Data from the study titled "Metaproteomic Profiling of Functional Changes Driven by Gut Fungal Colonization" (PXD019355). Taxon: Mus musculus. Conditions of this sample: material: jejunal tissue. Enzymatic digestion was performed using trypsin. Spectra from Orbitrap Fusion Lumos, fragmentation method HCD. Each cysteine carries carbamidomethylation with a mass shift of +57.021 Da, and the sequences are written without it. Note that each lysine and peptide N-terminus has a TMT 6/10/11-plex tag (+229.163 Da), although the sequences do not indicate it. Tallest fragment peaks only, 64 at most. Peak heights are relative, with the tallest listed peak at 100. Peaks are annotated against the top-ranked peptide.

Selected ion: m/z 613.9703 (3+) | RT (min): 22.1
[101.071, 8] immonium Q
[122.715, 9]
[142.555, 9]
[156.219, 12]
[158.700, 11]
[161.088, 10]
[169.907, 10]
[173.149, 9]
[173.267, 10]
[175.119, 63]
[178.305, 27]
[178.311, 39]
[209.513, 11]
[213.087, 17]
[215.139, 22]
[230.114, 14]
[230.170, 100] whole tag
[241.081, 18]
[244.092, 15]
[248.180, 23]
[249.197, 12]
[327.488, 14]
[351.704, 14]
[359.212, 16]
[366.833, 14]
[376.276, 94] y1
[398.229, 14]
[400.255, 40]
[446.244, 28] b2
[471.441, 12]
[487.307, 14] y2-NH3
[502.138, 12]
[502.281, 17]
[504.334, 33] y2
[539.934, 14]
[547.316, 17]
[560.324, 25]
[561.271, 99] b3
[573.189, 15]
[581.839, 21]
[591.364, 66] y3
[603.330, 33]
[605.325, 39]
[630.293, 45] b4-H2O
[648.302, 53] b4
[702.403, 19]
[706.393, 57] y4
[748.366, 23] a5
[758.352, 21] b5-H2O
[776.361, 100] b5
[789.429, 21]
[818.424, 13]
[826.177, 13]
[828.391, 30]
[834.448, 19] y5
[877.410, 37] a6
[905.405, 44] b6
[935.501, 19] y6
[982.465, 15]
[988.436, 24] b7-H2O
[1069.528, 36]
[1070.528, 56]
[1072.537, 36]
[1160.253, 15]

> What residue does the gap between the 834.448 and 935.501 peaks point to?
Measured gap 101.053 versus residue mass 101.048: a match to threonine (T).

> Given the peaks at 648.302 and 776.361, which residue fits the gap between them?
Here the gap is 128.059, a match for glutamine (Q) with its residue mass of 128.059.

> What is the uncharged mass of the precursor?
The m/z less the proton mass (1.00728), all multiplied by 3, is 1838.889 Da.

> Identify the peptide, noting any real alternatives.
1) TDDSQETQDSQK (99%)

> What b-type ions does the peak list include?
b2, b3, b4, b5 and b6.

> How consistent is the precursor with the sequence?
We calculate m/z 613.9706, so the error is -0.5 ppm.

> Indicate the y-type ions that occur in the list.
y1, y2, y3, y4, y5 and y6.